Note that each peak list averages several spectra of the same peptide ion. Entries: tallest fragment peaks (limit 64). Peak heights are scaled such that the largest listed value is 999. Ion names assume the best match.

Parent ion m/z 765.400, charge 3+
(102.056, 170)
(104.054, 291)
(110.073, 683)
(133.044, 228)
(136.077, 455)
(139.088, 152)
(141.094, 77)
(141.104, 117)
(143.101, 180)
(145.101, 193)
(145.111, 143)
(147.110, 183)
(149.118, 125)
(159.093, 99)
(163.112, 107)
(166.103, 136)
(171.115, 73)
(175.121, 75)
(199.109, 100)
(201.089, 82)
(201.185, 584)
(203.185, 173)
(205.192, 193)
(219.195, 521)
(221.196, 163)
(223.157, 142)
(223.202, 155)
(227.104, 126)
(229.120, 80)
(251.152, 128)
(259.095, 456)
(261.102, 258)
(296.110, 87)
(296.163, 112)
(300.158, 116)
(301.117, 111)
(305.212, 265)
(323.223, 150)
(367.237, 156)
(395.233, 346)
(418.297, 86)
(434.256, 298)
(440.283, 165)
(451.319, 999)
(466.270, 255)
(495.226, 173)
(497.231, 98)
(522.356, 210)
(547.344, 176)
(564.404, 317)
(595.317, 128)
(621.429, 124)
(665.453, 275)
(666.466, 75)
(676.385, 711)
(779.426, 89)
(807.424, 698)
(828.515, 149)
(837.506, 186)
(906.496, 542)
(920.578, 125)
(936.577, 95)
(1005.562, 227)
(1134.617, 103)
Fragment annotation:
mz,ion
451.319,y1
564.404,y2
665.453,y3
828.515,y4
434.256,b1
547.344,b2
676.385,b3
807.424,b4
906.496,b5
1005.562,b6
779.426,a4
102.056,immonium E
104.054,immonium M
133.044,immonium C(cam)
136.077,immonium Y
305.212,cleaved tag
666.466,y3+i
Matches:
  (itraq8)-ELEMVVEN(deam)GC(cam)YTLK(itraq8) | 99%
Modified residues: an iTRAQ 8-plex tag on the N-terminus, deamidation on N8, carbamidomethylation on C10 and an iTRAQ 8-plex tag on K14 | Chemical formula: C86[13C]14H164N22[15N]2O32S2 | Calculated monoisotopic mass: 2293.1795 Da | Share of listed intensity explained: 42% | Source protein: Bifunctional glutathionylspermidine synthetase/amidase (gss, P0AES0)

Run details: The analysed material came from Escherichia coli. Fragmentation technique: HCD.